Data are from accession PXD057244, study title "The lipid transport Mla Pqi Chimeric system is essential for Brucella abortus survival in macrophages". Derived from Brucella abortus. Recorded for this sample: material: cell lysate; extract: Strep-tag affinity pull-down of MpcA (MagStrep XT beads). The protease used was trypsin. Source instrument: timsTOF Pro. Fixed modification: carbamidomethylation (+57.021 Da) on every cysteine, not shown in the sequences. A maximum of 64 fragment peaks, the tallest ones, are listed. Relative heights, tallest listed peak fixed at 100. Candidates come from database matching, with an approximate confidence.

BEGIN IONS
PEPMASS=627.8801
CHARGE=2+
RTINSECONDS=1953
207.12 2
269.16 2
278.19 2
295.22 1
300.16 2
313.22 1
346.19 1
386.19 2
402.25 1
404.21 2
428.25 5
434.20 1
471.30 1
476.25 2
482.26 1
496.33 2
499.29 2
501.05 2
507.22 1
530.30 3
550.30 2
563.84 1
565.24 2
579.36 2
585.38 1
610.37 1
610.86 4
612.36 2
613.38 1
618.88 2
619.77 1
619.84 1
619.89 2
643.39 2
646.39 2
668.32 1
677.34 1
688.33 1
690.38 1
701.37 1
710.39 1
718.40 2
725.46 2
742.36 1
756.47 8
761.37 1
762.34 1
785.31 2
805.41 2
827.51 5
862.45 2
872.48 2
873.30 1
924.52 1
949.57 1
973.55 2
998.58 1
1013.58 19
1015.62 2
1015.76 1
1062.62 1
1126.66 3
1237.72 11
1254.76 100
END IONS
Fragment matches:
402.25	y3 +LNR
530.30	y4 +Q
643.39	y5 +I
756.47	y6 +I
827.51	y7 +A
1013.58	y9 +AD
1126.66	y10 +L
563.84	y10++
313.22	b3 +KLA
428.25	b4 +D
499.29	b5 +A
725.46	b7 +II
924.52	y8-H2O
482.26	b5-NH3
949.57	b9-NH3
1062.62	b10-H2O
471.30	a5
618.88	precursor-H2O++
1254.76	precursor
300.16	internal LAD
Best match: KLADAIIQLNR (near certain, 99%)
Mods: none
Molecular formula: C55H99N17O16
Calculated monoisotopic mass: 1253.7456 Da
Error: +0.1 ppm
Bonds covered: 8 of 10
From protein: OmpA family protein (BruAb1_1699, Q57BG6)
Position in protein: 245-255
Species: Brucella abortus
Observed mass: 1253.746 Da
Stretches of unproven order: L9-R11